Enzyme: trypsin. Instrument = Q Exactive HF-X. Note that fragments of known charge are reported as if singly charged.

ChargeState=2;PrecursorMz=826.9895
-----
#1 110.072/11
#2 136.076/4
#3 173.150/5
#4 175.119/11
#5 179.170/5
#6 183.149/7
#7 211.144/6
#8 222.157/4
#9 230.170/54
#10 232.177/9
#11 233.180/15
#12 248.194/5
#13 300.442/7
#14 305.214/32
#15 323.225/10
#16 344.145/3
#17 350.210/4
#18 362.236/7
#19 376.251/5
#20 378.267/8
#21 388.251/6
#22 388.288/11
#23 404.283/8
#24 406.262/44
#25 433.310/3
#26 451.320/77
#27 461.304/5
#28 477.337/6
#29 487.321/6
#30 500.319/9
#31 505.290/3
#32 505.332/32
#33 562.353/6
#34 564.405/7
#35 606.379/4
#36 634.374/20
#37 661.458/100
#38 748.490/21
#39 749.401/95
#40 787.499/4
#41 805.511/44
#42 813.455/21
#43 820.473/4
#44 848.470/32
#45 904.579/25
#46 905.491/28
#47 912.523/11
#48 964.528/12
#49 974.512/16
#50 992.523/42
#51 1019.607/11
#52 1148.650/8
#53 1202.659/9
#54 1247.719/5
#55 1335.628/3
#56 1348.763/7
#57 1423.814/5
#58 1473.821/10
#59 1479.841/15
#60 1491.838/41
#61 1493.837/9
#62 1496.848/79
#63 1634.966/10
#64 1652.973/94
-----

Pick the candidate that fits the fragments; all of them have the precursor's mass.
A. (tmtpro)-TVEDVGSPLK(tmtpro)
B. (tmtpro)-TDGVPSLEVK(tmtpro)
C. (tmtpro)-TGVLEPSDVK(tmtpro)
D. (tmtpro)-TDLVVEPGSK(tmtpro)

A fits best.

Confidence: 99%
Peak annotations: 451.320 is y1, 564.405 is y2, 661.458 is y3, 748.490 is y4, 805.511 is y5, 904.579 is y6, 1019.607 is y7, 1148.650 is y8, 1247.719 is y9, 406.262 is b1, 505.332 is b2, 634.374 is b3, 749.401 is b4, 848.470 is b5, 905.491 is b6, 992.523 is b7, 1202.659 is b9, 433.310 is y1-H2O, 787.499 is y5-H2O, 487.321 is b2-H2O, 974.512 is b7-H2O, 378.267 is a1, 477.337 is a2, 606.379 is a3, 820.473 is a5, 964.528 is a7, 1652.973 is precursor, 183.149 is int(PL-CO), 211.144 is int(PL), 344.145 is int(VED), 305.214 is whole tag